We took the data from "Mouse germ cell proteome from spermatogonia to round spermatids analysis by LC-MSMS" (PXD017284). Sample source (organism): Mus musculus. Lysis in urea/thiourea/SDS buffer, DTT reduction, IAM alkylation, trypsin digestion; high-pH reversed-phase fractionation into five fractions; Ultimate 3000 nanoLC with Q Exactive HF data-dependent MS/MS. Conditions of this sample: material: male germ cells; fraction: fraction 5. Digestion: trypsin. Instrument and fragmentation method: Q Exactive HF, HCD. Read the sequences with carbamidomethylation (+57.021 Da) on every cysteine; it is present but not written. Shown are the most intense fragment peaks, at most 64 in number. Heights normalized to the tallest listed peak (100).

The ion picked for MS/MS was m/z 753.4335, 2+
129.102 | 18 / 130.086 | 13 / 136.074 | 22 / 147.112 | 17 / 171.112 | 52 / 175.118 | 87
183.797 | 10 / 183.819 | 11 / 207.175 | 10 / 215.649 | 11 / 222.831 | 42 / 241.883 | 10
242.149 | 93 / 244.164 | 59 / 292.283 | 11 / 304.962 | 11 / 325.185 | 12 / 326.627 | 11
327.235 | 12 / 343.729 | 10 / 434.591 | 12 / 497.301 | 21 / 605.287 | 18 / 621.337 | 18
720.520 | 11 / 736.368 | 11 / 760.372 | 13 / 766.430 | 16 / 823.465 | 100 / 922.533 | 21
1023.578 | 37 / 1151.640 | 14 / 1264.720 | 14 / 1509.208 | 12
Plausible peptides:
* VAALQTVGPTAGPVPK: very strong
Mods: none; Calculated mass: 1504.8613 Da; Mass error: -5.9 ppm; Explained intensity: 56%; Source protein: Uncharacterized protein KIAA2013 (Kiaa2013, Q91X21); Precursor neutral mass: 1504.852 Da; Order taken from the database: V1-A2, G8-A11, G12-V14
Assigned peaks: 129.10 [y1-H2O] | 130.09 [y1-NH3] | 147.11 [y1] | 171.11 [b2] | 242.15 [b3] | 244.16 [y2] | 325.19 [int(AGPV)] | 497.30 [y5] | 823.47 [y9] | 922.53 [y10] | 1023.58 [y11] | 1151.64 [y12] | 1264.72 [y13]